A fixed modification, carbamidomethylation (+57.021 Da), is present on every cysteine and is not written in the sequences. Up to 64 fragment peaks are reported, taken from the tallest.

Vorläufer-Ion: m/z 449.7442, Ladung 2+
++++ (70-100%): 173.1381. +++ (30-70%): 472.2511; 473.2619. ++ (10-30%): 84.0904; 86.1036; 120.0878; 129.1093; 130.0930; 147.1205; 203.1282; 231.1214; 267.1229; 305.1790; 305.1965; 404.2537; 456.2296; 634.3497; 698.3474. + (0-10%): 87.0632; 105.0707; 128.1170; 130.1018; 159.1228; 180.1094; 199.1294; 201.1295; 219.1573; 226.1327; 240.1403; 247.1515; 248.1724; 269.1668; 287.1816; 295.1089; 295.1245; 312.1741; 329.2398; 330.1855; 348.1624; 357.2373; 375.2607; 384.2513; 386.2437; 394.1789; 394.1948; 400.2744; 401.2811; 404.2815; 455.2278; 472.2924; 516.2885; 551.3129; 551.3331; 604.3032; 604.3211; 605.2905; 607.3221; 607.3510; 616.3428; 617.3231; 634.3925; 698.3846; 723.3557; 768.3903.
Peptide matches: {"SIM(ox)FVGTK": "highly likely"}
Modified residues: oxidation on M3
Elemental formula: C40H67N9O12S
Theoretical neutral mass: 897.4630 Da
Intensity explained: 9%
Backbone bonds with an ion: 3 of 7
Source protein: Small ribosomal subunit protein uS2 (rpsB, P56009)
Assigned peaks: 305.1790 is y3, 551.3129 is y5, 634.3497 is y6-CH4SO, 698.3474 is y6

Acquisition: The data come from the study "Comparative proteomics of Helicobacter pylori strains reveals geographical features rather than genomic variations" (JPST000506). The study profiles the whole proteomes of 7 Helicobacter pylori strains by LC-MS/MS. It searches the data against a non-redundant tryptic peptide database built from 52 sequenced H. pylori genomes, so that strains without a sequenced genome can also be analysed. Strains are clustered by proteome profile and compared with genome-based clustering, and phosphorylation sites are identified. Conditions of this sample: organism: Helicobacter pylori. The protein sample was treated with trypsin for digestion.